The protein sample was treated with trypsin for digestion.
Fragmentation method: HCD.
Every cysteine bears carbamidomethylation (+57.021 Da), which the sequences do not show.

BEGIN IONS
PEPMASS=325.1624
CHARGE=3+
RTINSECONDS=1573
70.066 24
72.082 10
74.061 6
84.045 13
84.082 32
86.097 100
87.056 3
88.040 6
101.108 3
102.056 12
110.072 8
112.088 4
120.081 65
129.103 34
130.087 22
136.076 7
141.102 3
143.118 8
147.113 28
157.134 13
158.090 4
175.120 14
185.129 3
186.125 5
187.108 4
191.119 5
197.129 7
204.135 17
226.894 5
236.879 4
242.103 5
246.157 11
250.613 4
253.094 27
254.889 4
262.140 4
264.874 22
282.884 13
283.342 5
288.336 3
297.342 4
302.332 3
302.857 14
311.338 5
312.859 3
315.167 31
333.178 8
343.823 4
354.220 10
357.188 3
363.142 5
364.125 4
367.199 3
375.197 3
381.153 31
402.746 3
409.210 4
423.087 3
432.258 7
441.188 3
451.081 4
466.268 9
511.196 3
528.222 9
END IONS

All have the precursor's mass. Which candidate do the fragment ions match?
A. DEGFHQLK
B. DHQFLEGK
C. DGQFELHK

Answer: B

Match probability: 0.99
Fragment matches:
* 86.097 = Imm-L/I
* 120.081 = Imm-F
* 129.103 = y1-H2O
* 84.082 = Imm-K-NH3
* 315.167 = y3-H2O
* 381.153 = b3
* 147.113 = y1
* 253.094 = b2
* 130.087 = y1-NH3
* 204.135 = y2
* 84.045 = Imm-E-H2O
* 102.056 = Imm-E
* 528.222 = b4
* 333.178 = y3
* 110.072 = Imm-H
* 74.061 = y1 2+
* 88.040 = a1
* 363.142 = b3-H2O
* 186.125 = y2-H2O
* 187.108 = y2-NH3
* 364.125 = b3-NH3
* 101.108 = Imm-K
* 511.196 = b4-NH3